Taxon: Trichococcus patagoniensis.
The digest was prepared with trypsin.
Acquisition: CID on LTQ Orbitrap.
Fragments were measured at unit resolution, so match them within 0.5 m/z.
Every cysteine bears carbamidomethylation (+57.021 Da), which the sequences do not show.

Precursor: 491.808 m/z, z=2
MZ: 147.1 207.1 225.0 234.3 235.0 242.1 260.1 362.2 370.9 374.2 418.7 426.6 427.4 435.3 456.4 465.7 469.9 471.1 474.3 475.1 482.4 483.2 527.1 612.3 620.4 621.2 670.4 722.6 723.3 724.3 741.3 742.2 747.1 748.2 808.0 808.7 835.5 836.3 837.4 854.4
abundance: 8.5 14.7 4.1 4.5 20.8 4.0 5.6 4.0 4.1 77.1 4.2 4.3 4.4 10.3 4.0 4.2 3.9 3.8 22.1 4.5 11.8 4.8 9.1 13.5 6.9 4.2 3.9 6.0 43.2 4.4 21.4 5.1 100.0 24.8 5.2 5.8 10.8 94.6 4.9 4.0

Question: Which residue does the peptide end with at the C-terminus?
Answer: The residue is lysine (K).

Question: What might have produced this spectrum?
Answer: LQERPVIK
Assignment confidence: 0.99

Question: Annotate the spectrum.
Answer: 147.1 = y1 | 225.0 = b2-NH3 | 260.1 = y2 | 435.3 = y7²⁺ | 527.1 = b4 | 612.3 = y5 | 723.3 = b6 | 741.3 = y6 | 742.2 = y6 M+1 | 836.3 = b7 | 837.4 = b7 M+1

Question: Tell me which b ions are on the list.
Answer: b4, b6 and b7.

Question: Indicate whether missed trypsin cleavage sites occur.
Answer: No site was missed.

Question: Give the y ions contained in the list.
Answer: y1, y2, y5, y6 and y7.

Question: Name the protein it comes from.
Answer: ATP-dependent RNA helicase DbpA (dbpA, A0A2T5IB93), residues 388 to 395.